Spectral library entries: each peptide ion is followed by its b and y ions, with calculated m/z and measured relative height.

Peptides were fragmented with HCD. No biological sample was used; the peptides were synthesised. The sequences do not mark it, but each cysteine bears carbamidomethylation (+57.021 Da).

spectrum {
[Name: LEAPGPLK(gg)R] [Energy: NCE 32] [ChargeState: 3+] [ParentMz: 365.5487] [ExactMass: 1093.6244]
m/z	rel_int	assignment
175.119	0.19	y1
243.134	0.50	b2
314.171	0.10	b3
314.200	0.32	y4^2
342.711	0.07	y5^2
391.238	0.76	y6^2
417.257	0.32	y2
426.756	0.03	y7^2
468.245	0.11	b5
530.341	0.31	y3
627.394	0.65	y4
684.415	1.00	y5
781.468	0.22	y6
}

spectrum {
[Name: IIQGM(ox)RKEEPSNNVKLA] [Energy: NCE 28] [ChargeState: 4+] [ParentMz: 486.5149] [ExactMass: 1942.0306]
m/z	rel_int	assignment
203.139	0.11	y2
227.175	0.13	b2
329.698	0.01	y6^2
331.234	0.17	y3
355.234	0.02	b3
400.213	0.02	b10^3
421.740	0.03	y8^2
422.247	0.02	b7^2
430.302	0.08	y4
462.256	0.03	y12^3
486.768	1.00	b8^2
538.275	0.09	b14^3
551.290	0.07	b9^2
572.961	0.29	y15^3
610.656	0.22	y16^3
618.668	0.02	b16^3
643.332	0.09	b11^2
658.388	0.05	y6
700.354	0.10	b12^2
757.375	0.06	b13^2
}

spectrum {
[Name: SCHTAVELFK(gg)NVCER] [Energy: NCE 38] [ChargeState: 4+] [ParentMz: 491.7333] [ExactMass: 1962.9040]
m/z	rel_int	assignment
175.119	0.33	y1
304.162	0.16	y2
385.129	0.15	b3
460.224	0.11	y6^2
464.192	0.73	y3
486.177	0.20	b4
533.759	0.14	y7^2
557.214	0.40	b5
563.261	0.35	y4
656.282	0.22	b6
677.304	1.00	y5
785.325	0.19	b7
898.409	0.03	b8
919.441	0.27	y6
1066.510	0.13	y7
}

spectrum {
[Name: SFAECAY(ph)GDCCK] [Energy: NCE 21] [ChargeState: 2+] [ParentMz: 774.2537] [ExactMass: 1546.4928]
m/z	rel_int	assignment
235.108	0.27	b2
306.145	0.32	b3
307.143	0.08	y2
435.187	0.33	b4
467.174	0.07	y3
557.164	0.09	y8^2
621.685	0.30	y9^2
639.223	0.37	y5
657.203	1.00	y10^2
666.255	0.18	b6
882.252	0.43	y6
909.285	0.17	b7
953.289	0.35	y7
1113.320	0.69	y8
1242.363	0.22	y9
1313.400	0.26	y10
1401.395	0.06	b11
}

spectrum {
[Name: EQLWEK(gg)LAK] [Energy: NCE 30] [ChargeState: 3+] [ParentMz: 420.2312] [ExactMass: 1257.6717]
m/z	rel_int	assignment
147.113	0.78	y1
218.150	1.00	y2
258.108	0.36	b2
287.190	0.11	y4^2
331.234	0.69	y3
351.711	0.05	y5^2
371.193	0.15	b3
444.751	0.28	y6^2
501.293	0.05	y7^2
573.372	0.57	y4
686.314	0.04	b5
702.414	0.74	y5
888.494	0.30	y6
}

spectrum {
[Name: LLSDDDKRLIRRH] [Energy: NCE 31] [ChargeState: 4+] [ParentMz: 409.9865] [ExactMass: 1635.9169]
m/z	rel_int	assignment
156.077	0.50	y1
227.175	0.06	b2
312.178	0.01	y2
326.886	0.24	y7^3
347.727	0.02	y5^2
365.228	0.09	y8^3
403.571	0.19	y9^3
441.913	0.05	y10^3
442.589	0.02	b11^3
470.924	1.00	y11^3
489.825	0.06	y7^2
508.618	0.49	y12^3
547.339	0.03	y8^2
585.330	0.03	b10^2
604.852	0.03	y9^2
662.366	0.03	y10^2
705.882	0.05	y11^2
}